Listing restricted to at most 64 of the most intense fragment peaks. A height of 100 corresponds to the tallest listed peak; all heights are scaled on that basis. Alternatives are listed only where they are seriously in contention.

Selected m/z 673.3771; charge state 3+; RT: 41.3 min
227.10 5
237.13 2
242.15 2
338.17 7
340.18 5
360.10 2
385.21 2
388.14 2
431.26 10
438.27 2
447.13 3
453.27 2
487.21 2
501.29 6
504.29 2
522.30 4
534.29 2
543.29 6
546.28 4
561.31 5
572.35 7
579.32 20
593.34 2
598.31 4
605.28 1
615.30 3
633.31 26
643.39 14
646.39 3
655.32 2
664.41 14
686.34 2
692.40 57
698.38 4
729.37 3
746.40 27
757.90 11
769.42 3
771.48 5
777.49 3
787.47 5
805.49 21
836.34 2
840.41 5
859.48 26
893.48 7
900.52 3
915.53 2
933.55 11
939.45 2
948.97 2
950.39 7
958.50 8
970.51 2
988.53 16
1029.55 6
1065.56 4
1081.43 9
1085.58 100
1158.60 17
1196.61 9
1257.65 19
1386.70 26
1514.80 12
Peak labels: y10 (1085.58); b7 (692.40); y7 (746.40); y8 (859.48); y6 (633.31); b8 (805.49); b6 (579.32); y9 (988.53); a7 (664.41); b9 (933.55); y4 (431.26); y11-NH3 (1196.61); y10++ (543.29); b6-H2O (561.31); PE internal (227.10); PEL internal (340.18); b8-H2O (787.47); y5 (546.28); y11-H2O++ (598.31); b5 (522.30); y7-NH3 (729.37); a8 (777.49); y9-H2O (970.51); b9-H2O (915.53); IQ internal (242.15); b2 (237.13); SDGQ internal (388.14); y10-H2O++ (534.29); b5-H2O (504.29); PELL internal (453.27)
Peptide candidates:
  VHTLAGLIQPELLSDGQVK: 99%
Formula: C90H152N24O28; Matched intensity: 65%; Cleavages seen: 12 of 18; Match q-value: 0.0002; Measured neutral mass: 2017.109 Da; Order not shown by the fragments: V1-H2, T3-A5, G16-K19
Likely interfering peptide: M[Oxidation]ALGLPVAAVMNC[Carbamidomethyl]ADNTGAK, charge 3, m/z 673.99; its peaks: y6 (605.28); b7 (698.38); b8 (769.42); y9 (950.39); y10 (1081.43)

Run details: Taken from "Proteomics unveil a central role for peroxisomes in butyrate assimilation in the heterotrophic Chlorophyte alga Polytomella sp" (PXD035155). Taxon: Polytomella sp. SAG 198.80. The study asks which metabolic pathways let the non-photosynthetic green alga Polytomella sp. assimilate butyrate, a volatile fatty acid found in dark fermentation effluents. Cells were grown on acetate or butyrate at 1 gC/L, sampled in exponential phase and compared by label-free quantitative proteomics, with three biological replicates per carbon source. Sample conditions: strain: SAG 198.80; material: cells; medium: HAP medium with acetate (1 gC/L); time: exponential growth phase. The digesting enzyme was trypsin. Source instrument: Q Exactive HF.